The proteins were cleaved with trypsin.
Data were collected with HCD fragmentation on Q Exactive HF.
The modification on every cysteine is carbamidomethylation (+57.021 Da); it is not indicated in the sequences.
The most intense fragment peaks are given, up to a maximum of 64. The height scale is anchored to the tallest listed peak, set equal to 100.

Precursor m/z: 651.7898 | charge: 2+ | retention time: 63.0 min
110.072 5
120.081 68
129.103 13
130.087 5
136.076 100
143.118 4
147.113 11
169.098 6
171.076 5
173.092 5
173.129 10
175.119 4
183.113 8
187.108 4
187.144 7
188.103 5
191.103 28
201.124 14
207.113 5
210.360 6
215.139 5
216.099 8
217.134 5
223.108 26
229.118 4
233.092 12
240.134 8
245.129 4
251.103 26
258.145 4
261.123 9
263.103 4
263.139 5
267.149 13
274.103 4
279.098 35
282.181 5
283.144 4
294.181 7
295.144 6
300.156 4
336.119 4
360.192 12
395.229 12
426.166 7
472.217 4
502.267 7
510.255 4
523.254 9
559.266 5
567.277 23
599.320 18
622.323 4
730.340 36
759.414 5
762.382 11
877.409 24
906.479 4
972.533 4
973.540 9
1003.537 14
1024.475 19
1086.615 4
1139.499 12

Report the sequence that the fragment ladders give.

The precursor is at m/z 651.7898, its charge is 2+, and its neutral mass is 1301.565 Da.

y ions, from the C-terminus, starting at water plus a proton (19.018):
y1 147.113: +128.095 = K
y2 294.181: +147.068 = F
y3 395.229: +101.048 = T
y4 510.255: +115.026 = D
y5 567.277: +57.022 = G
y6 730.340: +163.063 = Y
y7 877.409: +147.069 = F
y8 1024.475: +147.066 = F
y9 1139.499: +115.024 = D
How far from the last y ion to MH+? 163.07 = Y

b series, reading in from the N-terminus, initial value a proton (1.007):
b2 279.098: +278.091 = possibly D + Y, or F + M, or M + M(+15.99) (order not shown)
b3 426.166: +147.068 = F

We match the spectrum to YDFFYGDTFK, calculated mass 1301.560 Da.

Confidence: 99%
Annotated peaks: 147.113 = y1; 294.181 = y2; 395.229 = y3; 510.255 = y4; 567.277 = y5; 730.340 = y6; 877.409 = y7; 1024.475 = y8; 1139.499 = y9; 279.098 = b2; 426.166 = b3; 129.103 = y1-H2O; 130.087 = y1-NH3; 251.103 = a2; 263.103 = int(DF); 267.149 = int(FF-CO); 274.103 = int(GDT); 295.144 = int(FF); 336.119 = int(YGD); 120.081 = imm F; 136.076 = imm Y